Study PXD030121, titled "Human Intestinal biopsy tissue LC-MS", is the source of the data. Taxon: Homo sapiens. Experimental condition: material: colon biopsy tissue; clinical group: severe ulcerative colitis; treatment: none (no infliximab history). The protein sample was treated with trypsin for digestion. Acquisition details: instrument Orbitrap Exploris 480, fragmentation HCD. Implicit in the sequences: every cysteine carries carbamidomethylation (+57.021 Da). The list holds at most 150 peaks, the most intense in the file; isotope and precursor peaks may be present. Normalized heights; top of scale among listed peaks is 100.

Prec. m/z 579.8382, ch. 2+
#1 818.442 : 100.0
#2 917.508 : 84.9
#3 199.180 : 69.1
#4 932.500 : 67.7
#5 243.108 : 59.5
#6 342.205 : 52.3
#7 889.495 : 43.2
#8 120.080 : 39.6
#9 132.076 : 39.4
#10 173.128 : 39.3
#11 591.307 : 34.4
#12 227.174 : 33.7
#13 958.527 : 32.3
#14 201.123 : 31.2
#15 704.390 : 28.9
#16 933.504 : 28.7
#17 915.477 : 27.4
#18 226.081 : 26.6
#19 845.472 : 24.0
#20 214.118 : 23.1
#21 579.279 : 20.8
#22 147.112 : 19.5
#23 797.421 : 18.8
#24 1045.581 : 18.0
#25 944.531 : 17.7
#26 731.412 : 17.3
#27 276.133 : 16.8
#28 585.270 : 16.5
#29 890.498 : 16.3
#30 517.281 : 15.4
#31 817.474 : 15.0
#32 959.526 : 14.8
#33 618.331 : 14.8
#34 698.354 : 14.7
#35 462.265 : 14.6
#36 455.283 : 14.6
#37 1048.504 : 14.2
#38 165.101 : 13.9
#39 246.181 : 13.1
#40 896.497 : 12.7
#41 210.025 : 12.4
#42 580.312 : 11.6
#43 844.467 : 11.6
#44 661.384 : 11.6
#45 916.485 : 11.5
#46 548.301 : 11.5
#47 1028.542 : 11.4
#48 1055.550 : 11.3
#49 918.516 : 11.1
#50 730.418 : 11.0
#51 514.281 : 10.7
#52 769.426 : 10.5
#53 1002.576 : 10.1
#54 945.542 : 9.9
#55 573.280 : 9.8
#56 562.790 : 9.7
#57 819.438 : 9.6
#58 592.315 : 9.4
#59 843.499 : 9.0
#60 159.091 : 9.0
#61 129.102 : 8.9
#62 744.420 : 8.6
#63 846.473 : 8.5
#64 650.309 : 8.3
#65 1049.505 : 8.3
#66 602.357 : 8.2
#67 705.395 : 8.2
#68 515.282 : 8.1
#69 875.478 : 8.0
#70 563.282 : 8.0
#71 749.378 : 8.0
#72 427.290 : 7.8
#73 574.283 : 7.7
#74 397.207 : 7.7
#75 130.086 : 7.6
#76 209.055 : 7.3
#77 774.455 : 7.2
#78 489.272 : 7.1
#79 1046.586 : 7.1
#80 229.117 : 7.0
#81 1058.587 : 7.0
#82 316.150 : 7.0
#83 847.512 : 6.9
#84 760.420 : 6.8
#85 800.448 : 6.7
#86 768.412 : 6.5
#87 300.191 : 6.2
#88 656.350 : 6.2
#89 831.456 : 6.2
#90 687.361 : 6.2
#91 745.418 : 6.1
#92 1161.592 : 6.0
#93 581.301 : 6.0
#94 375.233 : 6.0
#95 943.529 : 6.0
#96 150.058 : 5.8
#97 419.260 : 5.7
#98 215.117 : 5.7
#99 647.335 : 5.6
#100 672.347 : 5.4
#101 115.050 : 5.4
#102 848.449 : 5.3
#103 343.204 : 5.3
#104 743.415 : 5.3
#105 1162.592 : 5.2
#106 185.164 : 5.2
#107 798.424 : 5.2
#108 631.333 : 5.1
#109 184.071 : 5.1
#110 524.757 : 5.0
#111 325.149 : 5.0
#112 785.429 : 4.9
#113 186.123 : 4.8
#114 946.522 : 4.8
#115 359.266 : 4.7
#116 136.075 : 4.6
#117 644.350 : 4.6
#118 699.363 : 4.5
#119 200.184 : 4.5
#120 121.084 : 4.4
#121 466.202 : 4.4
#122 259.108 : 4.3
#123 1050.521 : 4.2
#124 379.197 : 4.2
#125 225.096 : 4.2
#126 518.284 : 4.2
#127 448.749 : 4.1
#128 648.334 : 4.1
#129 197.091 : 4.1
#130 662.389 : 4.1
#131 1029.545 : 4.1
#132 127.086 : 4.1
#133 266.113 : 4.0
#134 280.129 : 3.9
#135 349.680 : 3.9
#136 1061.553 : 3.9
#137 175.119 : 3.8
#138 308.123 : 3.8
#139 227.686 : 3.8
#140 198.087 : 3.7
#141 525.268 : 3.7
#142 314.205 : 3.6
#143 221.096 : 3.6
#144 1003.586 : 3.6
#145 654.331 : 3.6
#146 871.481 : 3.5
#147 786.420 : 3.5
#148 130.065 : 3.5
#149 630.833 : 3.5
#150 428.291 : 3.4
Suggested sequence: ILDLIESGK[+43.0058]K - 90%
Mods: carbamylation on K9
Elemental formula: C51H91N13O17
Matched intensity: 27%
Cleavages seen: 8 of 9
Protein match: Aldehyde dehydrogenase 1A1 (ALDH1A1, P00352)
Location: 354-363
Measured neutral mass: 1157.662 Da
Order not shown by the fragments: G8-K9
What each peak is: a2 at 199.180 | y8 at 932.500 | b3 at 342.205 | y5 at 591.307 | b2 at 227.174 | y6 at 704.390 | y8 M+1 at 933.504 | y8-NH3 at 915.477 | y1 at 147.112 | y9 at 1045.581 | y7 at 817.474 | y4 at 462.265 | b4 at 455.283 | y8-NH3 M+1 at 916.485 | y5 M+1 at 592.315 | y1-H2O at 129.102 | y6 M+1 at 705.395 | a4 at 427.290 | y1-NH3 at 130.086 | y9 M+1 at 1046.586 | y7-NH3 at 800.448 | y6-NH3 at 687.361 | y3 at 375.233 | a2 M+1 at 200.184 | a3 at 314.205 | a4 M+1 at 428.291